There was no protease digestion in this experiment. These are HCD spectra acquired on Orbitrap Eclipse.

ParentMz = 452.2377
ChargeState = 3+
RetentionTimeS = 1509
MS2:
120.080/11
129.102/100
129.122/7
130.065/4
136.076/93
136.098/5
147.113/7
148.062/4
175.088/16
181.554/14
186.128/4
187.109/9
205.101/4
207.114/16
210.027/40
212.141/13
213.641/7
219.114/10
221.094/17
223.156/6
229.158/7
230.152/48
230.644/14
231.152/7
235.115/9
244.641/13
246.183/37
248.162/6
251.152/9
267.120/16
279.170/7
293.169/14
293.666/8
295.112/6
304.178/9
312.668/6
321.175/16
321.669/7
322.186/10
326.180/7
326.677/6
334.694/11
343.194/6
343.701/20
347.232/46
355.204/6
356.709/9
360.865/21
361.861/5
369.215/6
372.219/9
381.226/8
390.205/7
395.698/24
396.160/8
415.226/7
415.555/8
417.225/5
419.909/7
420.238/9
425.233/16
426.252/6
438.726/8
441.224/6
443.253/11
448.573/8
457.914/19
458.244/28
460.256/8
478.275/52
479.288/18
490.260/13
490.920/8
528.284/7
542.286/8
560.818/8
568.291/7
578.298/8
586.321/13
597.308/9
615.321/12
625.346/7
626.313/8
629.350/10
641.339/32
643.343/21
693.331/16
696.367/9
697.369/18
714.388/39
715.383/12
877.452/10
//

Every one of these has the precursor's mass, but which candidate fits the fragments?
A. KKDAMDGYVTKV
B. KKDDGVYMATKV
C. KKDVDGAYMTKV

Candidate C. Tally of matched b and y ions: 5 for A, 5 for B and 12 for C.

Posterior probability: 0.99
Fragment annotation: 129.10 = b2^2+, 136.08 = Imm-Y, 229.16 = y2-NH3, 246.18 = y2, 293.67 = b5^2+, 321.18 = y5^2+, 347.23 = y3, 355.20 = b3-NH3, 372.22 = b3, 396.16 = int(YMT), 460.26 = y4-H2O, 478.28 = y4, 586.32 = b5, 625.35 = b6-H2O, 626.31 = b6-NH3, 641.34 = y5, 643.34 = b6, 696.37 = b7-H2O, 697.37 = b7-NH3, 714.39 = b7, 877.45 = b8